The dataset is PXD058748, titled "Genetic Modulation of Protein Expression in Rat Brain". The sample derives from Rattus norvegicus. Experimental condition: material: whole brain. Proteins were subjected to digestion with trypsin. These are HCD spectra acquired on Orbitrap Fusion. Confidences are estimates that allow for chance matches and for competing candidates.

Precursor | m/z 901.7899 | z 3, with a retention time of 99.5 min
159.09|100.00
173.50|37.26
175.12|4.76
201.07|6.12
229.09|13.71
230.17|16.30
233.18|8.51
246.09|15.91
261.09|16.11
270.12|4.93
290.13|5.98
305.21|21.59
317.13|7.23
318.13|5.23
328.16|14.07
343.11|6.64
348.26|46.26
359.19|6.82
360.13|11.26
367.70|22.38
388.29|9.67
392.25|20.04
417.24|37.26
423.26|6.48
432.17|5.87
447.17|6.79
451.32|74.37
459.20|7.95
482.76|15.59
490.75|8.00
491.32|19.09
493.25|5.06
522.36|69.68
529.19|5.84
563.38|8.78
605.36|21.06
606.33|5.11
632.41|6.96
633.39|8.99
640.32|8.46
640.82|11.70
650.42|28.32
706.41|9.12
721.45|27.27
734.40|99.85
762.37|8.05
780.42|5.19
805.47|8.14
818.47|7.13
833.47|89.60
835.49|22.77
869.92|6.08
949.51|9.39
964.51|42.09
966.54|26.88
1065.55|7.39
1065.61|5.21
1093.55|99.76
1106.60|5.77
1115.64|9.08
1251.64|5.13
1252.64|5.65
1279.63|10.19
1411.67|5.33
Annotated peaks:
451.32	y1 +K[TMTpro]
522.36	y2 +A
650.42	y3 +Q
721.45	y4 +A
835.49	y5 +N
966.54	y6 +M
1065.61	y7 +V
392.25	b1 +[TMTpro]-S
491.32	b2 +V
605.36	b3 +N
734.40	b4 +E
833.47	b5 +V
964.51	b6 +M
1093.55	b7 +E
1279.63	b8 +W
632.41	y3-H2O
633.39	y3-NH3
818.47	y5-NH3
949.51	y6-NH3
706.41	a4
805.47	a5
1065.55	a7
1251.64	a8
229.09	internal NN
246.09	internal MN
261.09	internal ME
290.13	internal WM-CO
317.13	internal MNA
318.13	internal WM
328.16	internal NNV
360.13	internal MNN
432.17	internal WMN
447.17	internal MEW
459.20	internal MNNV
159.09	immonium W
305.21	intact tag
1252.64	a8 isotope
Candidate: [TMTpro]-SVNEVMEWMNNVMNAQAK[TMTpro]
Confidence: 99%
Modifications: a TMTpro tag on the N-terminus and a TMTpro tag on K18
Formula: C103[13C]14H189N27[15N]4O35S3
Explained intensity: 75%
Bond coverage: 15 of 17
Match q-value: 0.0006
Organism: Rattus norvegicus
Measured neutral mass: 2702.348 Da
Stretches of unproven order: M9-N11